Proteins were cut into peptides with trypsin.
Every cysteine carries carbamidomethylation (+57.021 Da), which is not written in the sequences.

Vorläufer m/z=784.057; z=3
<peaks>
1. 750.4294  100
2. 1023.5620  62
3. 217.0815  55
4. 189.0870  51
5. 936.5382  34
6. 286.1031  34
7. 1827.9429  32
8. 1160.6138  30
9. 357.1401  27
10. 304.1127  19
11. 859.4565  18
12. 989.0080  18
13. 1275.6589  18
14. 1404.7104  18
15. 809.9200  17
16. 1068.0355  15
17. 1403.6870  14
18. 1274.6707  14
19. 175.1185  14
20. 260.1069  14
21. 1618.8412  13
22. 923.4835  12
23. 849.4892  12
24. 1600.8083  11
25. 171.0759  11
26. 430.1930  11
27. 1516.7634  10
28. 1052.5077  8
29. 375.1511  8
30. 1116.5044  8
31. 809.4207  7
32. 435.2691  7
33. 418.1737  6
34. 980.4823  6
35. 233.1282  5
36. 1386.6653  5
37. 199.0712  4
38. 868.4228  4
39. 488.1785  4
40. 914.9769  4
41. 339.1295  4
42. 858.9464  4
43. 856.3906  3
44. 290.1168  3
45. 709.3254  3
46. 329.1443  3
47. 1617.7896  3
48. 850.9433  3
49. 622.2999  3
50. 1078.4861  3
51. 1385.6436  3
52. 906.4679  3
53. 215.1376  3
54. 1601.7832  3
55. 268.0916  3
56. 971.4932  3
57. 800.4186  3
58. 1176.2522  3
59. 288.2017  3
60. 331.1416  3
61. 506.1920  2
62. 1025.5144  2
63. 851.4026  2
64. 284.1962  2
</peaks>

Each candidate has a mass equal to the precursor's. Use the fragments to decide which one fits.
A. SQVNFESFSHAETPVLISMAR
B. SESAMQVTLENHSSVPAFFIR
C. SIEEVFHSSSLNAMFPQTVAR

SESAMQVTLENHSSVPAFFIR, labeled B. A count of matched b and y ions gives 2 for A, 17 for B and 1 for C.

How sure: 99%
Annotation:
175.1185  y1+
288.2017  y2+
435.2691  y3+
750.4294  y6+
849.4892  y7+
936.5382  y8+
1023.5620  y9+
1160.6138  y10+
1274.6707  y11+
1403.6870  y12+
1516.7634  y13+
809.4207  y14++
858.9464  y15++
217.0815  b2+
304.1127  b3+
375.1511  b4+
506.1920  b5+
1386.6653  y12-NH3+
1600.8083  y14-NH3+
800.4186  y14-H2O++
1827.9429  y16-NH3+
199.0712  b2-H2O+
286.1031  b3-H2O+
357.1401  b4-H2O+
488.1785  b5-H2O+
189.0870  a2+
215.1376  TL internal
260.1069  MQ internal
290.1168  SAM internal
331.1416  AMQ internal
418.1737  SAMQ internal